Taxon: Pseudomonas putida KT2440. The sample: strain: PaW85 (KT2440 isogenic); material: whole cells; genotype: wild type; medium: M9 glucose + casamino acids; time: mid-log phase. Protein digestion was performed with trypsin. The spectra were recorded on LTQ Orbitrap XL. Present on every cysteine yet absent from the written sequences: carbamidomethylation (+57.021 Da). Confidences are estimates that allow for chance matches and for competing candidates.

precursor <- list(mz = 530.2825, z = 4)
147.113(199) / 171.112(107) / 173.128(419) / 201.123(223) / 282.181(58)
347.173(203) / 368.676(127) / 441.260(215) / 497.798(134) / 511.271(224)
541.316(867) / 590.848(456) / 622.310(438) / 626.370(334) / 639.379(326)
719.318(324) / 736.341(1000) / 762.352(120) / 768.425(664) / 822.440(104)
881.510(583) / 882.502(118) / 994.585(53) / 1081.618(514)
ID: KAM(ox)FQNMAVSLIEHELIK
Match probability: 0.99
Lower-ranked matches: none in contention
Modified residues: oxidation on M3
Formula: C94H156N24O27S2
Calculated mass: 2117.1013 Da
Precursor mass error: -0.2 ppm
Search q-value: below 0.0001
Assignments: 147.113 is y1; 171.112 is AV internal; 173.128 is SL-CO internal; 201.123 is SL internal; 347.173 is b3; 368.676 is b6^2; 441.260 is y7^2; 497.798 is y8^2; 541.316 is y9^2; 590.848 is y10^2; 622.310 is b5; 626.370 is y11^2; 639.379 is y5; 719.318 is b6-NH3; 736.341 is b6; 768.425 is y6; 881.510 is y7; 994.585 is y8; 1081.618 is y9